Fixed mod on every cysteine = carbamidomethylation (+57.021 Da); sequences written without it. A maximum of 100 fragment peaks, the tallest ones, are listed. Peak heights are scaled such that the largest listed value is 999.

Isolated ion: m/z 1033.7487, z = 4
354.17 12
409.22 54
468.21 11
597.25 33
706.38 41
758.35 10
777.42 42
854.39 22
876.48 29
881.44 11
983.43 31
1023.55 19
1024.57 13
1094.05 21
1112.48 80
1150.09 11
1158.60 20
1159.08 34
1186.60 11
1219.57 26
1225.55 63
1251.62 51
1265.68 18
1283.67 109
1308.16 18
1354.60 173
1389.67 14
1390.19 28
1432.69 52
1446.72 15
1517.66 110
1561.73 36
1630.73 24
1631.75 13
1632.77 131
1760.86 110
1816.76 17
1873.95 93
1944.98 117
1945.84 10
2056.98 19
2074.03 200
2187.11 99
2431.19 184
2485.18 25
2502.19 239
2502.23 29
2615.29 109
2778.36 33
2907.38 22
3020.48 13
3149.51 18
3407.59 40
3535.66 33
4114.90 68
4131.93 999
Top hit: [-17.0265]-QLENEKEEELEYLADEIEALKAEGRPQNEINDYAR (prob. 99%)
Calculated mass: 4130.9556 Da
Precursor mass error: +2.4 ppm
Share of listed intensity explained: 81%
Taxon: Sordaria macrospora
Precursor neutral mass: 4130.966 Da
Order not shown by the fragments: Q1-E3, G24-R25, P26-D32, Y33-R35
Fragment assignments:
354.17,b3
409.22,y3
468.21,b4
597.25,b5
854.39,b7
983.43,b8
1094.05,y19 2+
1112.48,b9
1150.09,y20-NH3 2+
1158.60,y20 2+
1219.57,y10
1225.55,b10
1251.62,y22 2+
1308.16,y23 2+
1354.60,b11
1389.67,y24 2+
1432.69,y12
1517.66,b12
1561.73,y13
1630.73,b13
1632.77,y14
1760.86,y15
1873.95,y16
1944.98,y17
1945.84,b16
2056.98,y18-NH3
2074.03,y18
2187.11,y19
2431.19,y21
2485.18,y22-NH3
2502.23,y22
2615.29,y23
2778.36,y24
2907.38,y25
3020.48,y26
3149.51,y27
3407.59,y29
3535.66,y30
4131.93,precursor
Looks chimeric with: GCNTGALGM[+15.9949]GWGSGTTEYPYFVAPYDALK (3+), giving y6 706.38, y7 777.42, y8 876.48, y9 1023.55, y11 1283.67, y12 1446.72

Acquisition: Derived from Sordaria macrospora. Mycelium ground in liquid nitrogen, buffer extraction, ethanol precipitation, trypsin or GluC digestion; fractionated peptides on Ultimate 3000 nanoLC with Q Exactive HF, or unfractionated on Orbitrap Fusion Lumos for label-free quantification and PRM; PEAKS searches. Conditions of this sample: strain: R19027 (wild type); genotype: wild type; genome: PRJNA391581; material: mycelium; time: 7 days; medium: BMM liquid medium; method: trypsin digestion, pH 8. Cleaved with trypsin.